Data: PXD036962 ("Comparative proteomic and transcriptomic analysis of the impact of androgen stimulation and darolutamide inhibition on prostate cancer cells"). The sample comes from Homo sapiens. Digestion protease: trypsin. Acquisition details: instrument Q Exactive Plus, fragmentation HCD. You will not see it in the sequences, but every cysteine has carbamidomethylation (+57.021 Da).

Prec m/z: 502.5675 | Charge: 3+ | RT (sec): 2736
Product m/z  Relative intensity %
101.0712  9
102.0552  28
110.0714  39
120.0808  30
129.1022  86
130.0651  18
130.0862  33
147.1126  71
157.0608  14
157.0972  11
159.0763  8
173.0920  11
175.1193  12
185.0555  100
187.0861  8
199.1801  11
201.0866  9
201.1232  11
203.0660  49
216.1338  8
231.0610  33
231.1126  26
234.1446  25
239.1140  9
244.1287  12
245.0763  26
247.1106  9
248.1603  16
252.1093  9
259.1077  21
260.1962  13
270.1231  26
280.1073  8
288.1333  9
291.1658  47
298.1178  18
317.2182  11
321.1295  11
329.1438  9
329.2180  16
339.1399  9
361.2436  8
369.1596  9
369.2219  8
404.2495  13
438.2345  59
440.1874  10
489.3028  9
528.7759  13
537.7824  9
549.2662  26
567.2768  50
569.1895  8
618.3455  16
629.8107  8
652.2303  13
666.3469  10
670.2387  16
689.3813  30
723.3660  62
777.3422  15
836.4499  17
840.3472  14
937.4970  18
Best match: DDSNHTIGVEFGSK (prob. 0.99)
Monoisotopic mass: 1504.6794 Da
Mass error: +0.8 ppm
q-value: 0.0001
From protein: Ras-related protein Rab-4A (RAB4A, P20338)
Location: 40-53
Organism: Homo sapiens
Residues the ladder does not order: S3-N4
What each peak is: imm E 102.0552, imm H 110.0714, imm F 120.0808, y1-H2O 129.1022, y1-NH3 130.0862, y1 147.1126, internal-GV 157.0972, a2 203.0660, y2-H2O 216.1338, b2 231.0610, y2 234.1446, internal-HT 239.1140, internal-NH 252.1093, y3 291.1658, internal-SNH-H2O 321.1295, internal-SNH 339.1399, y4 438.2345, internal-SNHT 440.1874, y10-H2O(2+) 528.7759, y10(2+) 537.7824, y5-H2O 549.2662, y5 567.2768, b5 569.1895, y12-NH3(2+) 629.8107, b6-H2O 652.2303, y6 666.3469, b6 670.2387, y7 723.3660, y8 836.4499, b8 840.3472, y9 937.4970